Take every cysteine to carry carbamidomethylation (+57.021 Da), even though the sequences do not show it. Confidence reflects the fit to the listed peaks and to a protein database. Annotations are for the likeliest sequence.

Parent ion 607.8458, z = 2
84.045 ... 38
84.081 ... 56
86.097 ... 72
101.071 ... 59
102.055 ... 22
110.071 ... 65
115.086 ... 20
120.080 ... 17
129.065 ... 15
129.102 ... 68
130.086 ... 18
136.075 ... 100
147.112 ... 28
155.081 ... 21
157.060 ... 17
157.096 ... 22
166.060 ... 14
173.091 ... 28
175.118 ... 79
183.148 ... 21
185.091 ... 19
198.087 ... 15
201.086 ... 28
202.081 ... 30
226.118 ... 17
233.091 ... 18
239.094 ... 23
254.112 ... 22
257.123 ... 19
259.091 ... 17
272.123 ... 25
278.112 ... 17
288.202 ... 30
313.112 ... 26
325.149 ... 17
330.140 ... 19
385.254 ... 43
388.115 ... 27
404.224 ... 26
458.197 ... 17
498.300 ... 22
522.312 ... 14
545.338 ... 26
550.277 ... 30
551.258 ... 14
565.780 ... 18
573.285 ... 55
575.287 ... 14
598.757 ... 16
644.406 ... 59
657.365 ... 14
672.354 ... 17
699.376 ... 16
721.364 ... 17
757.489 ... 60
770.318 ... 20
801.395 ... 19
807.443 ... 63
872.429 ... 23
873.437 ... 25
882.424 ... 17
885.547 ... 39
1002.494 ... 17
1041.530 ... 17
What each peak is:
ion	m/z
y1	175.118
y4	545.338
y5	644.406
y6	757.489
y7	885.547
b2	202.081
b3	330.140
b4	458.197
y8-H2O++	498.300
b3-NH3	313.112
imm. E-H2O	84.045
imm. K-NH3	84.081
imm. L/I	86.097
imm. Q	101.071
imm. E	102.055
Hits:
1. SNQQIVEIKR	secure, 99%
Modifications: none
Monoisotopic mass: 1213.6779 Da
Precursor mass error: -0.7 ppm
Matched intensity: 33%
Bond coverage: 6 of 9
Protein match: Annexin (LOC115592787, A0A671XRZ8)
Position in protein: 145-154
Measured neutral mass: 1213.677 Da

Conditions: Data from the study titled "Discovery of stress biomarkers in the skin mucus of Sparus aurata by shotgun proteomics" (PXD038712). Sample origin: Sparus aurata. Conditions of this sample: material: skin mucus; treatment: hypoxia. Proteins were proteolysed with trypsin. Spectra from Q Exactive.